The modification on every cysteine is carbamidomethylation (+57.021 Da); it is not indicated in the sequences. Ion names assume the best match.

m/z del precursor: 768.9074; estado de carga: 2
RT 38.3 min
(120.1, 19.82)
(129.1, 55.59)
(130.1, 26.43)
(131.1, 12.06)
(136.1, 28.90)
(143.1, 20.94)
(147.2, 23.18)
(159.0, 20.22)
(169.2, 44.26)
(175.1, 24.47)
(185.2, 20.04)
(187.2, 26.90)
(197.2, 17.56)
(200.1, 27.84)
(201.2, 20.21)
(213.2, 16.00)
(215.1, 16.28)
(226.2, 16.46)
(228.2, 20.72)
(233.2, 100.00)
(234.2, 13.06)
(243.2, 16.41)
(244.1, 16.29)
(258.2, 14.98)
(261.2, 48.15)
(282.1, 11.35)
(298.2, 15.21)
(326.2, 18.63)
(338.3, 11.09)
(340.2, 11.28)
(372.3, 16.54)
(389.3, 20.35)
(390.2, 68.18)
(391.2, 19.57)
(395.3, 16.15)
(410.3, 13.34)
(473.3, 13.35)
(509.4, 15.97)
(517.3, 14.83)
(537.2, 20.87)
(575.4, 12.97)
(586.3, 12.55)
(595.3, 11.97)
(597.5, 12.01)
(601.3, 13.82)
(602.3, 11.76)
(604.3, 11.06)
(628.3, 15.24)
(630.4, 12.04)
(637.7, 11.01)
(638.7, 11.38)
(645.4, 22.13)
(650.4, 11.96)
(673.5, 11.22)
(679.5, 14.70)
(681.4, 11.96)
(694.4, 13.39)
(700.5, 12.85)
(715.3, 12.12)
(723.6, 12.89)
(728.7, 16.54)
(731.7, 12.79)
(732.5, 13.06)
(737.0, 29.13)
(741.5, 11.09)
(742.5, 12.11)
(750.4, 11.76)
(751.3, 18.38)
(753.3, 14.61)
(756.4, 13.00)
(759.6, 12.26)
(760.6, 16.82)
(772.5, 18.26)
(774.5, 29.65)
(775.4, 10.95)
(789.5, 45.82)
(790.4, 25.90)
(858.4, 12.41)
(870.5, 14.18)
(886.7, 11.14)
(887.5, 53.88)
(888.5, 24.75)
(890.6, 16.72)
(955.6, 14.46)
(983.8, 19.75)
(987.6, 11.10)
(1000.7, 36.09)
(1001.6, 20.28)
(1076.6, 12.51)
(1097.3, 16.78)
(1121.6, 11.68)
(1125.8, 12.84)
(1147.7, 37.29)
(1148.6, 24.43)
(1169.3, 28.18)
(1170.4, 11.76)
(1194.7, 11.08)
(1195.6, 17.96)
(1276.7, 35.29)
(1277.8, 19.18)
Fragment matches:
* 147.2 = y1
* 389.3 = y3
* 517.3 = y5
* 645.4 = y6
* 774.5 = y7
* 887.5 = y8
* 1000.7 = y9
* 1147.7 = y10
* 1276.7 = y11
* 261.2 = b2
* 390.2 = b3
* 537.2 = b4
* 650.4 = b5
* 129.1 = y1-18
* 628.3 = y6-17
* 756.4 = y7-18
* 870.5 = y8-17
* 243.2 = b2-18
* 233.2 = a2
* 509.4 = a4
* 372.3 = y3-17 or b3-18
* 391.2 = b3 iso1
* 775.4 = y7 iso1
* 888.5 = y8 iso1
* 1001.6 = y9 iso1
* 1277.8 = y11 iso1
Candidates: {"M(ox)IEFLLEQGANKK": "99%"}
Theoretical neutral mass: 1535.8018 Da
Mass error: -1.0 ppm
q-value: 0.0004
From protein: Myotrophin (A0A913YBT8)

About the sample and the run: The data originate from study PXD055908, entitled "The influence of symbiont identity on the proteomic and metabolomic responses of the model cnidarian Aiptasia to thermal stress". Sample species: Exaiptasia diaphana. Experimental condition: material: host tissue fraction (symbionts removed). Cleaved with trypsin. MS2 spectra: HCD, acquired on Orbitrap Fusion Lumos. Fragment masses are of low resolution, good to about 0.5 m/z.